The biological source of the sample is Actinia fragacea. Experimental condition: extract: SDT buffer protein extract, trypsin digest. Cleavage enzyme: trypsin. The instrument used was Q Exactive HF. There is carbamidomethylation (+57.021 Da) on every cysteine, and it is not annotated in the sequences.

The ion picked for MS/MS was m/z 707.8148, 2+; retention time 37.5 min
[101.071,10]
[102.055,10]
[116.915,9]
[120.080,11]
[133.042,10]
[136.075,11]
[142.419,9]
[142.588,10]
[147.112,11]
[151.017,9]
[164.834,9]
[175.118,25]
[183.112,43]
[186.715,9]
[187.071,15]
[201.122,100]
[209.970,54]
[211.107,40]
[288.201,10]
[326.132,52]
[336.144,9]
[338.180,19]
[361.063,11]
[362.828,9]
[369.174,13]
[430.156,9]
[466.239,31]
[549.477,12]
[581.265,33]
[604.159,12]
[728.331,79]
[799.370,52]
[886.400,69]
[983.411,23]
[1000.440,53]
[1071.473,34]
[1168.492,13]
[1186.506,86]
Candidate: EVDANSAFDQYR - 0.99
Modified residues: none | Matched intensity: 75% | Protein: F-actin-capping protein subunit beta (LOC116303685, A0A6P8IPY4) | Position in protein: 109-120 | Neutral mass: 1413.615 Da | Termini: one end was not made by the enzyme | Residues the ladder does not order: E1-V2
Peak annotations: y1 = 175.118, y2 = 338.180, y3 = 466.239, y4 = 581.265, y5 = 728.331, y6 = 799.370, y7 = 886.400, y8 = 1000.440, y9 = 1071.473, y10 = 1186.506, y8-NH3 = 983.411, y10-H2O = 1168.492, b2-H2O = 211.107, b3-H2O = 326.132, a1 = 102.055, a2 = 201.122, internal DA = 187.071, imm(Q) = 101.071, imm(F) = 120.080, imm(Y) = 136.075